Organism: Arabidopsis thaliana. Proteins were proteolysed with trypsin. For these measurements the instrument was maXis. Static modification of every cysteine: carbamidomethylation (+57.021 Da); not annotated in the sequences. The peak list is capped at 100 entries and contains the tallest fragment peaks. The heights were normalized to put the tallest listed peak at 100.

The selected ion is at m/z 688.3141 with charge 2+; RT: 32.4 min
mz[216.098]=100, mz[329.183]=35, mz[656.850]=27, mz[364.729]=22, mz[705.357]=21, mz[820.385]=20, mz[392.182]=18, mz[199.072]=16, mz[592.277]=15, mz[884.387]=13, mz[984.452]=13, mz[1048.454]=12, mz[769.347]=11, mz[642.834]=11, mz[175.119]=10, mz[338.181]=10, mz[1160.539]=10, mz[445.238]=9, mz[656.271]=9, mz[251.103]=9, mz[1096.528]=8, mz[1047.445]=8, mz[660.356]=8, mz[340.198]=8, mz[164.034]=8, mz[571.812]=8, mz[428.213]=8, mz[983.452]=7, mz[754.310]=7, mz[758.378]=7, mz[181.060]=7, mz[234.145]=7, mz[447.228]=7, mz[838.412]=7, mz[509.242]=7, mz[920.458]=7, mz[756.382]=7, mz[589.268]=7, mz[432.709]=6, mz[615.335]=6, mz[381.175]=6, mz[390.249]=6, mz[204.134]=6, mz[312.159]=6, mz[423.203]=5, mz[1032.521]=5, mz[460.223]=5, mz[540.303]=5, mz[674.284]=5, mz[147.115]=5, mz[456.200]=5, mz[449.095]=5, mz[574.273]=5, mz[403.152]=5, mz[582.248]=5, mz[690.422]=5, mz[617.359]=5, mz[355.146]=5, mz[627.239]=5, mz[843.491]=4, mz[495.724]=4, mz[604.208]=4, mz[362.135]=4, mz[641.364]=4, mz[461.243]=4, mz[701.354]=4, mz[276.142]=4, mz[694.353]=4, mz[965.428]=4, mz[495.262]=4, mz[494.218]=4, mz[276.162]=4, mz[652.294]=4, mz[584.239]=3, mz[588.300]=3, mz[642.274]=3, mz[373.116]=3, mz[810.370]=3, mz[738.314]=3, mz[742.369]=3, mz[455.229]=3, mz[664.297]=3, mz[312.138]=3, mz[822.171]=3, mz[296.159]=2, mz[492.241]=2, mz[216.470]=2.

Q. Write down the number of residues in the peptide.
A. It contains 11 residues.

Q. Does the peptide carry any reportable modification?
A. Yes. On the peptide: oxidation on M7 and oxidation on M10.

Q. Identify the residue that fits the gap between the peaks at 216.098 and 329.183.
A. They sit 113.085 apart, and that matches leucine or isoleucine (L/I) (residue mass 113.084).

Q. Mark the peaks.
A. 147.115 [y1] | 509.242 [y4] | 656.271 [y5] | 769.347 [y6] | 884.387 [y7] | 1047.445 [y8] | 1160.539 [y9] | 216.098 [b2] | 329.183 [b3] | 492.241 [b4] | 592.277 [y5-CH4SO] | 705.357 [y6-CH4SO] | 820.385 [y7-CH4SO] | 983.452 [y8-CH4SO] | 199.072 [b2-NH3] | 312.159 [b3-NH3] | 589.268 [b5-H2O] | 392.182 [LYD internal]

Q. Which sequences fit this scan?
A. SQLYDIM(ox)SQM(ox)K
Est. probability: 99%
Could also be: none

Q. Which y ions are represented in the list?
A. y1, y4, y5, y6, y7, y8 and y9.

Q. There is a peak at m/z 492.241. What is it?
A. The ion b4 gives the peak at m/z 492.241; it corresponds to the first 4 residues (SQLY), charge 1+.